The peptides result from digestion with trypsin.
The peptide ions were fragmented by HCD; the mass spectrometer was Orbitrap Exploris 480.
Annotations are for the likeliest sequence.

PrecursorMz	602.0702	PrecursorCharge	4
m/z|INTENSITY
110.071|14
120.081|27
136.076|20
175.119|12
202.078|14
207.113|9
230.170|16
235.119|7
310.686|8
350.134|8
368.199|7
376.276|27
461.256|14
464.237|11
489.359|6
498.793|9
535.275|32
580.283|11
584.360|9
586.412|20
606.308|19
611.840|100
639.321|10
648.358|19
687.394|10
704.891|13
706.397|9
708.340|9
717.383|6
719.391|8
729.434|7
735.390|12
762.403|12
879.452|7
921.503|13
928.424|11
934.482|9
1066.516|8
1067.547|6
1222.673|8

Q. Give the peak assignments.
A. {"175.119": "y1 +R", "639.321": "y5", "498.793": "y6++ +K(tmt)", "1222.673": "y8 +PE", "611.840": "y8++", "704.891": "y10++ +SV", "762.403": "y11++ +D", "879.452": "y13++ +SF", "464.237": "b2 +(tmt)-SM(ox)", "535.275": "b3 +A", "648.358": "b4 +I", "735.390": "b5 +S", "584.360": "b4-CH4SO", "717.383": "b5-H2O", "1066.516": "b8-H2O", "350.134": "internal SFD", "110.071": "H immonium", "120.081": "F immonium", "230.170": "intact tag"}

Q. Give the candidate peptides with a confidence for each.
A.
1. (tmt)-SM(ox)AISFDSVPEK(tmt)PETHR [secure]

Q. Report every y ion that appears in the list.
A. y1, y5, y6, y8, y10, y11 and y13.

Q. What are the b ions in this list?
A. b2, b3, b4 and b5.

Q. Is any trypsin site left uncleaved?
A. None present.

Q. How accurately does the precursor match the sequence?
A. The theoretical value, m/z 602.0688, yields a relative error of +2.3 ppm.